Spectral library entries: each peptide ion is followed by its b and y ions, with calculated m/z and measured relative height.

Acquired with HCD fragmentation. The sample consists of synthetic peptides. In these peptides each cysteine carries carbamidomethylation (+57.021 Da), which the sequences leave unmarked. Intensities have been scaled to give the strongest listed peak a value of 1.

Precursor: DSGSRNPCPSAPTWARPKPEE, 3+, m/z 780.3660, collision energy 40
148.0604/0.150 (y1)
203.0663/0.300 (b2)
260.0877/0.040 (b3)
277.1030/0.070 (y2)
309.1355/0.060 (b6^2+)
347.1198/0.030 (b4)
357.6619/0.190 (b7^2+)
374.1558/0.680 (y3)
437.6772/0.060 (b8^2+)
486.2036/0.030 (b9^2+)
502.2508/0.190 (y4)
503.2209/0.260 (b5)
506.7642/0.040 (y8^2+)
557.2880/0.030 (y9^2+)
605.8144/0.080 (y10^2+)
617.2638/1.000 (b6)
714.3165/0.050 (b7)
755.4046/0.100 (y6)
826.4418/0.270 (y7)
870.8972/0.060 (b16^2+)
874.3472/0.440 (b8)
983.4711/0.040 (b18^2+)
1012.5211/0.310 (y8)
1058.4320/0.110 (b10)
1113.5687/0.350 (y9)
1129.4691/0.100 (b11)
1210.6215/0.710 (y10)
1281.6586/0.090 (y11)
1368.6907/0.050 (y12)
1465.7434/0.040 (y13)

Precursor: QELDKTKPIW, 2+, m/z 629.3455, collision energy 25
205.0972/0.655 (y1)
258.1085/0.746 (b2)
318.1812/0.146 (y2)
371.1925/0.236 (b3)
386.7394/0.055 (y6^2+)
415.2340/1.000 (y3)
444.2529/0.055 (y7^2+)
486.2195/0.146 (b4)
500.7949/0.291 (y8^2+)
527.3006/0.618 (b9^2+)
543.3289/0.146 (y4)
565.3162/0.182 (y9^2+)
614.3144/0.091 (b5)
644.3766/0.309 (y5)
715.3621/0.146 (b6)
772.4716/0.436 (y6)
843.4570/0.345 (b7)
887.4985/0.473 (y7)
940.5098/0.036 (b8)
1000.5826/0.836 (y8)
1129.6252/0.091 (y9)

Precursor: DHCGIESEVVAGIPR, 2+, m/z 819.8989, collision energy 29
175.1190/0.070 (y1)
253.0931/1.000 (b2)
272.1717/0.280 (y2)
385.2558/0.030 (y3)
413.1238/0.360 (b3)
442.2773/0.120 (y4)
470.1452/0.200 (b4)
513.3143/0.190 (y5)
583.2293/0.220 (b5)
612.3828/0.130 (y6)
711.4512/0.130 (y7)
712.2719/0.130 (b6)
762.3854/0.320 (y14^2+)
840.4938/0.080 (y8)
927.5258/0.300 (y9)
928.3465/0.050 (b8)
1027.4149/0.080 (b9)
1056.5684/0.490 (y10)
1126.4834/0.050 (b10)
1169.6525/0.110 (y11)
1197.5205/0.040 (b11)
1226.6740/0.500 (y12)
1254.5419/0.040 (b12)
1367.6260/0.050 (b13)
1386.7046/0.560 (y13)

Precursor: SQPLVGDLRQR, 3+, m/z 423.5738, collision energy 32
175.1190/0.130 (y1)
216.0979/0.150 (b2)
286.6850/0.260 (y4^2+)
303.1775/0.020 (y2)
344.1985/0.010 (y5^2+)
372.7092/0.040 (y6^2+)
422.2434/0.170 (y7^2+)
478.7854/0.170 (y8^2+)
527.3118/1.000 (y9^2+)
572.3627/0.060 (y4)
687.3896/0.030 (y5)
744.4111/0.030 (y6)
843.4796/0.030 (y7)

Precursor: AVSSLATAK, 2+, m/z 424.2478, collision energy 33
147.1128/0.210 (y1)
171.1128/0.340 (b2)
218.1499/0.120 (y2)
258.1448/0.040 (b3)
319.1976/0.250 (y3)
390.2347/0.180 (y4)
503.3188/0.100 (y5)
590.3508/0.150 (y6)
677.3828/1.000 (y7)
776.4512/0.030 (y8)

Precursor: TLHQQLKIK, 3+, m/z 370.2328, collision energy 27
147.1128/0.350 (y1)
215.1390/0.120 (b2)
240.6319/0.020 (b4^2+)
251.1916/0.010 (y4^2+)
260.1969/0.270 (y2)
304.6612/0.010 (b5^2+)
352.1979/0.110 (b3)
379.2502/0.030 (y6^2+)
388.2918/0.130 (y3)
447.7796/1.000 (y7^2+)
481.7927/0.020 (b8^2+)
501.3759/0.090 (y4)
504.3217/0.180 (y8^2+)
608.3151/0.060 (b5)
629.4344/0.070 (y5)
721.3992/0.030 (b6)
757.4930/0.100 (y6)

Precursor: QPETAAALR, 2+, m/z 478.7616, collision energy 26
175.1190/0.170 (y1)
251.1608/0.020 (y5^2+)
288.2030/0.190 (y2)
301.6847/0.010 (y6^2+)
355.1612/0.070 (b3)
359.2401/0.430 (y3)
414.7323/0.100 (y8^2+)
430.2773/1.000 (y4)
501.3144/0.720 (y5)
602.3621/0.430 (y6)
731.4046/0.490 (y7)
828.4574/0.020 (y8)